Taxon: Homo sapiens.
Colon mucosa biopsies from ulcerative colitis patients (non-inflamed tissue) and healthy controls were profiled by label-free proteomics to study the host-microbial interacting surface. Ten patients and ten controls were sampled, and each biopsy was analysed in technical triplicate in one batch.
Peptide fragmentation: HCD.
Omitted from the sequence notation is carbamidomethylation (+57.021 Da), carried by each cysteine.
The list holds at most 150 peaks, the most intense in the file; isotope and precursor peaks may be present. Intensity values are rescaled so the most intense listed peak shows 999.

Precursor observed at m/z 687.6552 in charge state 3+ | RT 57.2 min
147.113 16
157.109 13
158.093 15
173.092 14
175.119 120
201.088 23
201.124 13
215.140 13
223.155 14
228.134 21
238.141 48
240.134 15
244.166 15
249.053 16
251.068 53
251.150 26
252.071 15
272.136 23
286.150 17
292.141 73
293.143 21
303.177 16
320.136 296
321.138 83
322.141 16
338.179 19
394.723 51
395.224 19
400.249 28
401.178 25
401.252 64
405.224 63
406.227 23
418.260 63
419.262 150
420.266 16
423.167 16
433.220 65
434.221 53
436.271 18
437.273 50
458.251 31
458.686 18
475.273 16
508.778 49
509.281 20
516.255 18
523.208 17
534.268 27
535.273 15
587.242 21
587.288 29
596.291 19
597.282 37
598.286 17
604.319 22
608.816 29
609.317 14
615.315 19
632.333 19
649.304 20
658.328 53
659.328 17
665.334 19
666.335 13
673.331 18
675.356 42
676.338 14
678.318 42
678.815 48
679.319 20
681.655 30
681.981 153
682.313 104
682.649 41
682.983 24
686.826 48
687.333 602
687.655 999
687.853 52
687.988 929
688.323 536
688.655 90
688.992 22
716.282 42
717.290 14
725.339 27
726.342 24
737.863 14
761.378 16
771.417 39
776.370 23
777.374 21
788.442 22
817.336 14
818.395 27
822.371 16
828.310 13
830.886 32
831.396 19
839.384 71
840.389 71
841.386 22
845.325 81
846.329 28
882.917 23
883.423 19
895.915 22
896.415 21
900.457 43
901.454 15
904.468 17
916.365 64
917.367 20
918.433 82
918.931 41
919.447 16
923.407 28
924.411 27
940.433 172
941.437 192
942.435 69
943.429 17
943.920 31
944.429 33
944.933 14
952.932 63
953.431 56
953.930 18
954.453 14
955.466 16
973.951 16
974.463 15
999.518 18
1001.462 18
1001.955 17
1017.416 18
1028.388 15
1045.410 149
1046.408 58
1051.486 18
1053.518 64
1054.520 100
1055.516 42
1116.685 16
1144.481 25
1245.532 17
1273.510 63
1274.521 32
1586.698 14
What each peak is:
m/z 157.11: y1-H2O
m/z 158.09: y1-NH3
m/z 175.12: y1
m/z 238.14: y4 2+
m/z 272.14: b2
m/z 338.18: y6 2+
m/z 394.72: y7 2+
m/z 395.22: y7 2+ M+1
m/z 401.18: b3
m/z 423.17: b7 2+
m/z 458.25: y4-NH3
m/z 458.69: b8 2+
m/z 475.27: y4
m/z 508.78: y9 2+
m/z 509.28: y9 2+ M+1
m/z 523.21: b9 2+
m/z 587.24: b5
m/z 587.29: y5-NH3
m/z 597.28: y16 3+
m/z 604.32: y5
m/z 608.82: y11 2+
m/z 609.32: y11 2+ M+1
m/z 658.33: y6-NH3
m/z 659.33: y6-NH3 M+1
m/z 673.33: y12 2+
m/z 675.36: y6
m/z 681.66: precursor-H2O 3+
m/z 681.98: precursor-NH3 3+
m/z 682.31: precursor-NH3 3+ M+1
m/z 682.65: precursor-NH3 3+ M+2
m/z 682.98: precursor-NH3 3+ M+3
m/z 687.66: precursor 3+
m/z 687.99: precursor 3+ M+1
m/z 688.32: precursor 3+ M+2
m/z 688.66: precursor 3+ M+3
m/z 716.28: b6
m/z 717.29: b6 M+1
m/z 737.86: y13 2+
m/z 771.42: y7-NH3
m/z 788.44: y7
m/z 817.34: a7
m/z 822.37: y15-NH3 2+
m/z 828.31: b7-NH3
m/z 830.89: y15 2+
m/z 845.33: b7
m/z 846.33: b7 M+1
m/z 900.46: y8-NH3
m/z 901.45: y8-NH3 M+1
m/z 916.37: b8
m/z 917.37: b8 M+1
m/z 943.92: b17 2+
m/z 944.43: b17 2+ M+1
m/z 944.93: b17 2+ M+2
m/z 952.93: y17 2+
m/z 953.43: y17 2+ M+1
m/z 953.93: y17 2+ M+2
m/z 999.52: y9-NH3
m/z 1017.42: a9
m/z 1028.39: b9-NH3
m/z 1045.41: b9
m/z 1046.41: b9 M+1
m/z 1144.48: b10
m/z 1245.53: a11
m/z 1273.51: b11
m/z 1274.52: b11 M+1
m/z 1586.70: b14
Shortlist: {"RDEGEEEAEVELAESGRR": "99%"}
Modified residues: none; Chemical formula: C81H133N27O36; Error: +1.5 ppm; Explained intensity: 56%; Backbone bonds with an ion: 14 of 17; From protein: Myosin-14 (MYH14, Q7Z406); Position in protein: 71-88; Observed mass: 2059.944 Da; Order taken from the database: G4-E5, S15-R17